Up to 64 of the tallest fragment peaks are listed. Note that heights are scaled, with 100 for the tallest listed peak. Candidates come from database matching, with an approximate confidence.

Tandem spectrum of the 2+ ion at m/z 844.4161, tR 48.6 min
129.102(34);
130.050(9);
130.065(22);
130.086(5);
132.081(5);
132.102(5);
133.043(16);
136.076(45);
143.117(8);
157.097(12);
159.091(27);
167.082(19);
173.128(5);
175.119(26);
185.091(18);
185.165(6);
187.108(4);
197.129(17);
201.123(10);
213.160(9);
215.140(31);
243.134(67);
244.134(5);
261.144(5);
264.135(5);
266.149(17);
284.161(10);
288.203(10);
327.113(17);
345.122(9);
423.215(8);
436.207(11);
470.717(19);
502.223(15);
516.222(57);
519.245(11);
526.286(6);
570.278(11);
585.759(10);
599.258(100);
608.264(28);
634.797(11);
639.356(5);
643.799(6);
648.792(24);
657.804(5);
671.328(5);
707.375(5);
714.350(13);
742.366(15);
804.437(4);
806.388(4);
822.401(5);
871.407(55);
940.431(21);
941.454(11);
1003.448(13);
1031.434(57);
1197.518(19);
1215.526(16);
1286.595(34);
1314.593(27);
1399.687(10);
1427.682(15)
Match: RHEFTAEC[Carbamidomethyl]PSVLEL - 99%
Formula: C73H114N20O24S; Theoretical neutral mass: 1686.8036 Da; Error: +8.3 ppm; From protein: Beta-crystallin A4 (CRYBA4, P53673); Position in protein: 26-39; Taxon: Homo sapiens; Measured neutral mass: 1686.818 Da
Ions assigned:
129.102(34) [unassigned];
130.050(9) [unassigned];
130.065(22) [unassigned];
130.086(5) [unassigned];
132.081(5) [unassigned];
132.102(5) [y1];
133.043(16) [imm. C(cam)];
136.076(45) [unassigned];
143.117(8) [unassigned];
157.097(12) [internal PS-CO];
159.091(27) [unassigned];
167.082(19) [internal PS-H2O];
173.128(5) [unassigned];
175.119(26) [unassigned];
185.091(18) [internal PS];
185.165(6) [internal VL-CO];
187.108(4) [internal SV];
197.129(17) [unassigned];
201.123(10) [unassigned];
213.160(9) [internal VL];
215.140(31) [unassigned];
243.134(67) [y2-H2O];
244.134(5) [unassigned];
261.144(5) [y2];
264.135(5) [unassigned];
266.149(17) [internal PSV-H2O];
284.161(10) [internal PSV];
288.203(10) [unassigned];
327.113(17) [internal C[Carbamidomethyl]PS-H2O];
345.122(9) [internal C[Carbamidomethyl]PS];
423.215(8) [b3];
436.207(11) [b7^2];
470.717(19) [unassigned];
502.223(15) [unassigned];
516.222(57) [b8^2];
519.245(11) [unassigned];
526.286(6) [internal PSVLE];
570.278(11) [b4];
585.759(10) [unassigned];
599.258(100) [b10-H2O^2];
608.264(28) [b10^2];
634.797(11) [unassigned];
639.356(5) [unassigned];
643.799(6) [unassigned];
648.792(24) [b11-H2O^2];
657.804(5) [b11^2];
671.328(5) [b5];
707.375(5) [unassigned];
714.350(13) [b12^2];
742.366(15) [b6];
804.437(4) [unassigned];
806.388(4) [unassigned];
822.401(5) [unassigned];
871.407(55) [b7];
940.431(21) [unassigned];
941.454(11) [unassigned];
1003.448(13) [a8];
1031.434(57) [b8];
1197.518(19) [b10-H2O];
1215.526(16) [b10];
1286.595(34) [a11];
1314.593(27) [b11];
1399.687(10) [a12];
1427.682(15) [b12]

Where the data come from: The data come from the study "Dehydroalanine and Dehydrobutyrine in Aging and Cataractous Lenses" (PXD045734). Organism: Homo sapiens. Recorded for this sample: material: lens fiber cells; extract: urea-insoluble fraction; lens region: outer nucleus. Enzyme used for proteolysis: trypsin. Acquisition details: instrument Q Exactive, fragmentation HCD.